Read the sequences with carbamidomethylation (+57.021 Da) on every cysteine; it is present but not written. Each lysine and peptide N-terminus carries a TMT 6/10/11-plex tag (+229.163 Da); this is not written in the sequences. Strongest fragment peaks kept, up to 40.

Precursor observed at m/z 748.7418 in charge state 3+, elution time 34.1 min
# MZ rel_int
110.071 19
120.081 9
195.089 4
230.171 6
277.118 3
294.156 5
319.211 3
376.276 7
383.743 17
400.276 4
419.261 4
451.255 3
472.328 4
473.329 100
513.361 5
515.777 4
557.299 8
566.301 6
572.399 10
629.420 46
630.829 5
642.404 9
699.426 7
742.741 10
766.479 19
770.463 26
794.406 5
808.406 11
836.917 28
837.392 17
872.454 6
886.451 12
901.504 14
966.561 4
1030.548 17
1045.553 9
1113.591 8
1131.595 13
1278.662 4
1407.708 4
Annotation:
- 376.276: y1 +K
- 473.329: y2 +P
- 572.399: y3 +V
- 629.420: y4 +G
- 766.479: y5 +H
- 383.743: y5++
- 419.261: y6++ +A
- 966.561: y7 +E
- 400.276: b2 +GL
- 513.361: b3 +L
- 642.404: b4 +E
- 699.426: b5 +G
- 770.463: b6 +A
- 901.504: b7 +M
- 1030.548: b8 +E
- 1131.595: b9 +T
- 1278.662: b10 +F
- 1407.708: b11 +E
- 808.406: b13++ +AH
- 836.917: b14++ +G
- 886.451: b15++ +V
- 1113.591: b9-H2O
- 742.741: precursor-H2O+++
- 195.089: int HG
- 277.118: int FE
- 294.156: int HGV
- 110.071: immonium H
- 120.081: immonium F
- 230.171: cleaved tag
Top candidate: GLLEGAMETFEAHGVPK, 0.99
Modifications: only the fixed ones
Chemical formula: C95[13C]8H164N22[15N]2O29S
Calculated mass: 2243.2026 Da
Precursor mass error: +0.4 ppm
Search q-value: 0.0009
From protein: 6,7-dimethyl-8-ribityllumazine synthase (CHLRE_02g088850v5, A8I8Z1)
Taxon: Chlamydomonas reinhardtii
Measured neutral mass: 2243.204 Da

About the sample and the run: The sample derives from Chlamydomonas reinhardtii. Sample details: material: extracellular vesicles from culture medium. Digestion protease: trypsin. Fragmentation by HCD; spectra measured on Orbitrap Fusion.